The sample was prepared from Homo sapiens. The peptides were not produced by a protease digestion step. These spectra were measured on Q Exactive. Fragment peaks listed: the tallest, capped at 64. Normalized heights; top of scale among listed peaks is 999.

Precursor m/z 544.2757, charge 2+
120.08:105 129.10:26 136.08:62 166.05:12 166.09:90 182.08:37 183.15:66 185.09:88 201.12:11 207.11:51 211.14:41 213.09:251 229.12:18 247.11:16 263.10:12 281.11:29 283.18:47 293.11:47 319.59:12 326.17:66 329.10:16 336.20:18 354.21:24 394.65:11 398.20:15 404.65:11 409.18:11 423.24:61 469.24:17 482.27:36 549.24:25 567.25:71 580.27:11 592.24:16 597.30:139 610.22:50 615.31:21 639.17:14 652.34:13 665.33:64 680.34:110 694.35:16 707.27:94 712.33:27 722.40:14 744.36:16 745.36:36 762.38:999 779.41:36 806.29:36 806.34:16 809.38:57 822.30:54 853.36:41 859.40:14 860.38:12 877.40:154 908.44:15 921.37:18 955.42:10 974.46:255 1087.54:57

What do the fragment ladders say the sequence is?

Precursor (2+) at m/z 544.2757: neutral mass 1086.537 Da.

The y series goes from the C-terminus, and its starting value is water plus a proton (19.018):
y1 166.09: +147.07 = F
y2 281.11: +115.02 = D
y(n) 665.33: +384.22 = a stretch of undetermined residues
y(n) 762.38: +97.05 = P
y(n) 877.40: +115.02 = D
y(n) 974.46: +97.06 = P
Subtract the last y ion from the whole peptide (MH+): 113.08 = L/I

b ladder, starting at 1.007 for a proton, read from the N-terminus:
b2 211.14: +210.13 = possibly L/I + P
b3 326.17: +115.03 = D

Putting the steps together: LPDP[384.22 Da]DF. This is not a full sequence. Leu and Ile weigh the same, so both are written L.

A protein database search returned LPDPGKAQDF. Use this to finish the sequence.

GKAQ weighs 384.212, for the gap of 384.22.
Peptide mass: 1086.535 Da (calculated).

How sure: 99%
Peak assignments:
- 120.08: imm. F
- 166.09: y1
- 183.15: a2
- 185.09: internal PD-CO
- 211.14: b2
- 213.09: internal PD
- 263.10: y2-H2O
- 281.11: y2
- 283.18: internal PGK
- 326.17: b3
- 354.21: internal PGKA
- 398.20: internal DPGK
- 482.27: internal PGKAQ
- 597.30: internal PGKAQD
- 665.33: y6
- 744.36: y7-H2O
- 745.36: y7-NH3
- 762.38: y7
- 860.38: y8-NH3
- 877.40: y8
- 974.46: y9
- 1087.54: precursor